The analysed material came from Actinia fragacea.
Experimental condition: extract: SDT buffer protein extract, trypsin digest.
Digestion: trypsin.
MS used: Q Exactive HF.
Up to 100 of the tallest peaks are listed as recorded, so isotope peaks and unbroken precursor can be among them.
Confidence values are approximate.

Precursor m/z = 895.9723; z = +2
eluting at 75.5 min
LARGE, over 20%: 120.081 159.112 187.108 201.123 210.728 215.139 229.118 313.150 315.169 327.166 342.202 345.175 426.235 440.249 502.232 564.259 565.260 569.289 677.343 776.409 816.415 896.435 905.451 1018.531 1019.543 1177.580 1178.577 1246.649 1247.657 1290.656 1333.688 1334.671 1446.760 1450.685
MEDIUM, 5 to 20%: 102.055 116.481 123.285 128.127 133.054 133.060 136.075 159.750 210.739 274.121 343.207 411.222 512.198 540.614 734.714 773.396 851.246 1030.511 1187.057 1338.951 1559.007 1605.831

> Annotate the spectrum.
564.259 y5 | 677.343 y6 | 776.409 y7 | 905.451 y8 | 1018.531 y9 | 1246.649 y11 | 1333.688 y12 | 1446.760 y13 | 187.108 b2 | 345.175 b4 | 773.396 b8 | 327.166 b4-H2O | 440.249 b5-H2O | 159.112 a2 | 201.123 internal LS | 215.139 internal TL | 102.055 imm E | 565.260 y5 13C | 1019.543 y9 13C | 1247.657 y11 13C

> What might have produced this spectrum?
SVGTLSDIIEVISNSEK 99%
Probably co-isolated: DILC[+57.0215]LFDVDGTVTPAR, charge 2, m/z 896.45; its peaks: 229.118 b2 | 342.202 b3 | 343.207 y3 | 502.232 b4 | 816.415 y8 | 1030.511 y10 | 1177.580 y11 | 1290.656 y12 | 1450.685 y13